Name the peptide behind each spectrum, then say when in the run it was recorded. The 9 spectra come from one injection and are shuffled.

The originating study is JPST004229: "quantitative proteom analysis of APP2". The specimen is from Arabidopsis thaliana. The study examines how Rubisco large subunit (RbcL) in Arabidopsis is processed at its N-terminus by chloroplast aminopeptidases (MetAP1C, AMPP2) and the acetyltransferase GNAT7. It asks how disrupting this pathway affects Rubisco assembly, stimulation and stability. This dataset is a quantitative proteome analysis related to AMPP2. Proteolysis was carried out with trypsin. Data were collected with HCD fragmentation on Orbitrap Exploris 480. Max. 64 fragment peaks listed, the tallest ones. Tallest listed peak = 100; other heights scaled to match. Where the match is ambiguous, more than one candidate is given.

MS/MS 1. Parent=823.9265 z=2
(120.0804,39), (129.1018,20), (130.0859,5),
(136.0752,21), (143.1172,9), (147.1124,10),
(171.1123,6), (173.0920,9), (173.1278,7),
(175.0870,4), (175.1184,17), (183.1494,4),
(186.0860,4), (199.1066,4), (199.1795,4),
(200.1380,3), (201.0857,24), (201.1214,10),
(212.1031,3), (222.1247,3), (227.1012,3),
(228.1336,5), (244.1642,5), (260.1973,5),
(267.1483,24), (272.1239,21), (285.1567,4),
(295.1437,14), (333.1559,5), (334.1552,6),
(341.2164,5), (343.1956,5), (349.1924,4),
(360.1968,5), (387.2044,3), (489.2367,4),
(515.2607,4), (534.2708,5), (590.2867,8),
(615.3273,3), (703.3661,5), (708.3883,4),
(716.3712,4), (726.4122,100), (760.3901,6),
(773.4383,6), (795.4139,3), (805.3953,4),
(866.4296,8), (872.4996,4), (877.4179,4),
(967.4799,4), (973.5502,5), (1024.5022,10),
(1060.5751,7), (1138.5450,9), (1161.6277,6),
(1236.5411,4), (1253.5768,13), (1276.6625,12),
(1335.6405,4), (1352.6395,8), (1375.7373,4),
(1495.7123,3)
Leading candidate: AEAVDTSTVEEAAILK (prob. 0.99)
Fragment ions:
129.1018 → y1-H2O
130.0859 → y1-NH3
147.1124 → y1
173.0920 → a2
201.0857 → b2
260.1973 → y2
272.1239 → b3
773.4383 → y7
872.4996 → y8
973.5502 → y9
1060.5751 → y10
1161.6277 → y11
1276.6625 → y12
1375.7373 → y13
Recorded at 43.8 min

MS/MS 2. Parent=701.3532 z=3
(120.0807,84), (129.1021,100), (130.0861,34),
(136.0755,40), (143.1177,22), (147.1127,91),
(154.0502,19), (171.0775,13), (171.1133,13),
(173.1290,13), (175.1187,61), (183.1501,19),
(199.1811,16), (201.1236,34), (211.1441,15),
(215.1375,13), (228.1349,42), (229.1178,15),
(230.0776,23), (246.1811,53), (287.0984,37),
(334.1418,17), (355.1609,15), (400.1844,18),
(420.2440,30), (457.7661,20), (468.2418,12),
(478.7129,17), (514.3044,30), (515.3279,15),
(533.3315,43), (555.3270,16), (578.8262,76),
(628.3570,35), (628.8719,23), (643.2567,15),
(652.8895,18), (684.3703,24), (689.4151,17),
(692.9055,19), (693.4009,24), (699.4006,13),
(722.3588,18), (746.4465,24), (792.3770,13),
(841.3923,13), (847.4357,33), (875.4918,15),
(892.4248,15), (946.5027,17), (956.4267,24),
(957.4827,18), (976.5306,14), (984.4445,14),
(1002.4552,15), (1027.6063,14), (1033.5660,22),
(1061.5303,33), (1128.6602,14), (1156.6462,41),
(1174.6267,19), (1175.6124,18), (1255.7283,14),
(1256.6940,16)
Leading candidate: SM[Oxidation]GVDHVVDLGTENVISSVK (prob. 0.99)
Fragment ions:
129.1021 → y1-H2O
130.0861 → y1-NH3
147.1127 → y1
171.0775 → b2-CH4SO
246.1811 → y2
420.2440 → y4
478.7129 → b9 2+
515.3279 → y5-H2O
533.3315 → y5
643.2567 → b6
746.4465 → y7
841.3923 → b8
847.4357 → y16-H2O 2+
875.4918 → y8
892.4248 → b9-CH4SO
956.4267 → b9
976.5306 → y9
1033.5660 → y10
Recorded at 44.7 min

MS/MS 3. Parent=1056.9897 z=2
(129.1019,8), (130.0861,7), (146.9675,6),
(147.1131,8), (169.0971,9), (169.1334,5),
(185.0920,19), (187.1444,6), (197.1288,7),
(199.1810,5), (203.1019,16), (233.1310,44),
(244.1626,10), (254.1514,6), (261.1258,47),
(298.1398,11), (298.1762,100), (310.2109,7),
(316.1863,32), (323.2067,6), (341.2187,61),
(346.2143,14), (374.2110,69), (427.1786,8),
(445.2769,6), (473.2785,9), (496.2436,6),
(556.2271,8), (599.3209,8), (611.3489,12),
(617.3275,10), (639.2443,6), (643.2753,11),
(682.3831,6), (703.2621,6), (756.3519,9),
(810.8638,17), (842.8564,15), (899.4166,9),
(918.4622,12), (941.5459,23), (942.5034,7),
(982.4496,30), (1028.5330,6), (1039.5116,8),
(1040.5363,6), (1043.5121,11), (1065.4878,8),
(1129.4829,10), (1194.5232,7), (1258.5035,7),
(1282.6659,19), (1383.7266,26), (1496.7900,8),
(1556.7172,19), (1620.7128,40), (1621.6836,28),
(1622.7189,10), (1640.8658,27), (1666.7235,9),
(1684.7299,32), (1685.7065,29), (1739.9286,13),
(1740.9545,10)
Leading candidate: TTILPAEEEM[Oxidation]PEIM[Oxidation]DSFK (prob. 0.99)
Fragment ions:
129.1019 → y1-H2O
130.0861 → y1-NH3
147.1131 → y1
185.0920 → b2-H2O
203.1019 → b2
298.1398 → PAE internal
298.1762 → b3-H2O
316.1863 → b3
427.1786 → PAEE internal
496.2436 → y4
556.2271 → PAEEE internal
643.2753 → y5
703.2621 → PAEEEM[Oxidation] internal
756.3519 → y6
842.8564 → y14 2+
899.4166 → y15 2+
982.4496 → y8
1065.4878 → y9-CH4SO
1129.4829 → y9
1620.7128 → y14-CH4SO
1666.7235 → y14-H2O
1684.7299 → y14
Another precursor seems to contribute: M[Oxidation]IIVGSITGNTNTLAGNVPPK/2 at m/z 1057.07, with b2 261.1258, y3 341.2187, b3 374.2110, b4 473.2785, y6 611.3489, b6 617.3275, y7 682.3831, y13 1282.6659, y14 1383.7266, y17 1640.8658, y18 1739.9286
Recorded at 45.9 min

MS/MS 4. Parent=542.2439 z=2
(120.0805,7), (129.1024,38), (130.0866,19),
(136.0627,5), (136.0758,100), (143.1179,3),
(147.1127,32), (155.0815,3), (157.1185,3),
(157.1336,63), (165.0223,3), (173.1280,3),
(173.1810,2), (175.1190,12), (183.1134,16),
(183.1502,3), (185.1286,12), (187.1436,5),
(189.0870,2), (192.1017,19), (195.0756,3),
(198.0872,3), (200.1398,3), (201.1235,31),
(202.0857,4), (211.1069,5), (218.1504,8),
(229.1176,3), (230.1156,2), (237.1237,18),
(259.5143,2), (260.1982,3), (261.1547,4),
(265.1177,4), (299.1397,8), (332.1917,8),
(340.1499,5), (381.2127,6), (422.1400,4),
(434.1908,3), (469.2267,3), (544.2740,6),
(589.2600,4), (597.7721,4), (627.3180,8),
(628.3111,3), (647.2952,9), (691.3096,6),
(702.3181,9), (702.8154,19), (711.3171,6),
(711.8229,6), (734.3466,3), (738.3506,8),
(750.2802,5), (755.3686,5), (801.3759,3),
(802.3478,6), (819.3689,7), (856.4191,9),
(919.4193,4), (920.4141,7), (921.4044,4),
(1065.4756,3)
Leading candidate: YTQM[Oxidation]YYAK (prob. 0.99)
Fragment ions:
129.1024 → y1-H2O
130.0866 → y1-NH3
136.0758 → imm. Y
147.1127 → y1
200.1398 → y2-H2O
201.1235 → y2-NH3
218.1504 → y2
237.1237 → a2
265.1177 → b2
381.2127 → y3
544.2740 → y4
691.3096 → y5
755.3686 → y6-CH4SO
802.3478 → y6-NH3
819.3689 → y6
856.4191 → y7-CH4SO
920.4141 → y7
Recorded at 16.9 min

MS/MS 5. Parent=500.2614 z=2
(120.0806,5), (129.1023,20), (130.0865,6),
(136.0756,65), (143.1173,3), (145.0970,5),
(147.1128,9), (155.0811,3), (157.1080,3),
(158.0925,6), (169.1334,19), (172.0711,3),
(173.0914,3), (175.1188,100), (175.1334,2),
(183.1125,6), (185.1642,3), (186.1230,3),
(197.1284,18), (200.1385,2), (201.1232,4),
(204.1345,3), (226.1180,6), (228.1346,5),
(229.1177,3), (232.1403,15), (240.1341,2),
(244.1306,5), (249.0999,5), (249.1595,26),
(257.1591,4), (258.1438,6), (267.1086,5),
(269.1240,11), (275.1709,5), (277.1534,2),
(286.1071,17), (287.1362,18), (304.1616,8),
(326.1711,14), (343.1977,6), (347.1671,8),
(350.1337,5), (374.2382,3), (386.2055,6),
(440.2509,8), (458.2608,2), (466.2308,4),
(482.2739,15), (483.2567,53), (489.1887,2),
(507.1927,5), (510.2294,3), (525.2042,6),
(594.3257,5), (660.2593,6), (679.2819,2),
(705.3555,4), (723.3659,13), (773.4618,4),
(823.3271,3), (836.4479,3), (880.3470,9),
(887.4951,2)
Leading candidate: YIEGYVQK (prob. 0.99)
Fragment ions:
129.1023 → y1-H2O
130.0865 → y1-NH3
136.0756 → imm. Y
147.1128 → y1
249.1595 → a2
257.1591 → y2-H2O
258.1438 → y2-NH3
275.1709 → y2
277.1534 → b2
350.1337 → EGY internal
374.2382 → y3
594.3257 → y5
705.3555 → y6-H2O
723.3659 → y6
836.4479 → y7
Recorded at 23.4 min

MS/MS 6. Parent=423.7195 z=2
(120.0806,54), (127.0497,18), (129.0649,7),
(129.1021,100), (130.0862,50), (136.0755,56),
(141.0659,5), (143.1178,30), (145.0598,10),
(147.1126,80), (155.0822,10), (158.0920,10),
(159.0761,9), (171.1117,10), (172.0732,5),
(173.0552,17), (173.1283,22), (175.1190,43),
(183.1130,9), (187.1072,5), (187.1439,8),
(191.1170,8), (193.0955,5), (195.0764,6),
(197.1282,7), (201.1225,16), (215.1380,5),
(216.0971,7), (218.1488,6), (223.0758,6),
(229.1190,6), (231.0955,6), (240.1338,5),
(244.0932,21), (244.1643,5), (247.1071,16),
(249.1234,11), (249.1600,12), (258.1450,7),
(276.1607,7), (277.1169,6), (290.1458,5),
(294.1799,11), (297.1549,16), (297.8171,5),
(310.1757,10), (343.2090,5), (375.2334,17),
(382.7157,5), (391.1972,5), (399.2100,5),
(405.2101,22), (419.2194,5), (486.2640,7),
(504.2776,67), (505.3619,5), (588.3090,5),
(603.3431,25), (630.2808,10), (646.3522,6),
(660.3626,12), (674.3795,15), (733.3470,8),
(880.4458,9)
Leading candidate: GDAVESLR (prob. 0.98)
Fragment ions:
145.0598 → a2
158.0920 → y1-NH3
173.0552 → b2
175.1190 → y1
216.0971 → a3
244.0932 → b3
375.2334 → y3
486.2640 → y4-H2O
504.2776 → y4
603.3431 → y5
674.3795 → y6
Recorded at 18.1 min

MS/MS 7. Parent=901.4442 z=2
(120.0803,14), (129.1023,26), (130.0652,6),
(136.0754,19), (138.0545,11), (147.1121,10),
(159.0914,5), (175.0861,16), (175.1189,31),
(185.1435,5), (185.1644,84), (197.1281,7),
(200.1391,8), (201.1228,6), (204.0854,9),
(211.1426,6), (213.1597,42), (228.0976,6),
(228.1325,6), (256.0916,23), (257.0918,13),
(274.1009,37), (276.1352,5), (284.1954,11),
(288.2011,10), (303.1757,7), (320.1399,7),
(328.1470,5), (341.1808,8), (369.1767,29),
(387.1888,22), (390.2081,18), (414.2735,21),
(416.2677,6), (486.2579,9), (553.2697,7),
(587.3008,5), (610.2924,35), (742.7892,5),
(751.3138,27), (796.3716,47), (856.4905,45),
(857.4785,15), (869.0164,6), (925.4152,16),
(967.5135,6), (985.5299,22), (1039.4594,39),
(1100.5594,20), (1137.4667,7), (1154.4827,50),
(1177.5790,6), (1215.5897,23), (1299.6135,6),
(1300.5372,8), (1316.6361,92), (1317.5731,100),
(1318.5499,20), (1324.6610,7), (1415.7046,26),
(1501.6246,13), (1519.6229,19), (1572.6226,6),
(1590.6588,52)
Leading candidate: DGTLVTDDEPTLEQLR (prob. 0.99)
Fragment ions:
175.1189 → y1
256.0916 → b3-H2O
274.1009 → b3
288.2011 → y2
369.1767 → b4-H2O
387.1888 → b4
416.2677 → y3
486.2579 → b5
587.3008 → b6
856.4905 → y7
967.5135 → y8-H2O
985.5299 → y8
1100.5594 → y9
1215.5897 → y10
1299.6135 → y11-NH3
1316.6361 → y11
1415.7046 → y12
Recorded at 45.6 min

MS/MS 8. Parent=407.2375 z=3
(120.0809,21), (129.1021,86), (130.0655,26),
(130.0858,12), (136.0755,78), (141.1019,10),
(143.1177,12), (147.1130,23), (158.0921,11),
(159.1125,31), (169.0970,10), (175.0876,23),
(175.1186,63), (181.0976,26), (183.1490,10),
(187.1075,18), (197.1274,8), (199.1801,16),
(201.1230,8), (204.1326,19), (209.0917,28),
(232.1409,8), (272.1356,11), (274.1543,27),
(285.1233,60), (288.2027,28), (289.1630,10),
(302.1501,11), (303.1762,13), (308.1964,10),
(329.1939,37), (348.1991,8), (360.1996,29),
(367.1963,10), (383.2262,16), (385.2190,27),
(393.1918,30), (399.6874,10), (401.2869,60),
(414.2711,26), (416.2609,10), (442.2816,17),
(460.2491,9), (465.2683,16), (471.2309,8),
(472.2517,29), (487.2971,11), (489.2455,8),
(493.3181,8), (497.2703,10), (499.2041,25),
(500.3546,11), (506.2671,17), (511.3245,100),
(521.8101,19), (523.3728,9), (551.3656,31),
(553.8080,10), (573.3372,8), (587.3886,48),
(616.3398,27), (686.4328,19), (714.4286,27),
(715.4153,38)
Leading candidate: LIRPAYIAM[Oxidation]R (prob. 0.99)
Fragment ions:
136.0755 → imm. Y
158.0921 → y1-NH3
175.1186 → y1
199.1801 → a2
329.1939 → y3-CH4SO
393.1918 → y3
465.2683 → y8-CH4SO 2+
489.2455 → y4-NH3
497.2703 → y8 2+
506.2671 → y4
521.8101 → y9-CH4SO 2+
523.3728 → a5
551.3656 → b5
553.8080 → y9 2+
686.4328 → a6
714.4286 → b6
Recorded at 29.4 min

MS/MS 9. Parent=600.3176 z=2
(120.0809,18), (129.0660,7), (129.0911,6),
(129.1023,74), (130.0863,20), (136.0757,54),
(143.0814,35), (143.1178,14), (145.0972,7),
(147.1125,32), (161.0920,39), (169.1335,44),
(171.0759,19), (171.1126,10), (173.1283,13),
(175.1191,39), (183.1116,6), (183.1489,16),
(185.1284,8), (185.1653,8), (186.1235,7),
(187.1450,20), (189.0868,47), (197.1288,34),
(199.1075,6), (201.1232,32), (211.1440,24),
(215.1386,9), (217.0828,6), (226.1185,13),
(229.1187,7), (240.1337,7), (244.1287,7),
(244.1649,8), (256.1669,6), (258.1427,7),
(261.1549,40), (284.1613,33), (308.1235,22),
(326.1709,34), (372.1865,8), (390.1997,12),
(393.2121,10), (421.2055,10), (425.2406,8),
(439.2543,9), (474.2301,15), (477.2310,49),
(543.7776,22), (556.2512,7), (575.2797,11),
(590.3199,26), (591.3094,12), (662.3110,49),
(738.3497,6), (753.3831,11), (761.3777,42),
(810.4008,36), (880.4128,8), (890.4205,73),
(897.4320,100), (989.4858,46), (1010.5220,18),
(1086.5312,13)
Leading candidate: IPVEVSTPSDR (prob. 0.99)
Fragment ions:
175.1191 → y1
183.1489 → a2
211.1440 → b2
326.1709 → PVE internal
372.1865 → y7-H2O 2+
425.2406 → PVEV internal
439.2543 → b4
474.2301 → y4
543.7776 → y10 2+
575.2797 → y5
591.3094 → prec-H2O 2+
662.3110 → y6
761.3777 → y7
890.4205 → y8
989.4858 → y9
1086.5312 → y10
Another precursor seems to contribute: STISGYISENK/2 at m/z 599.80, with y1 147.1125, b2 189.0868, y2 261.1549, y3 390.1997, y4 477.2310, y7 810.4008, y8 897.4320
Recorded at 29.5 min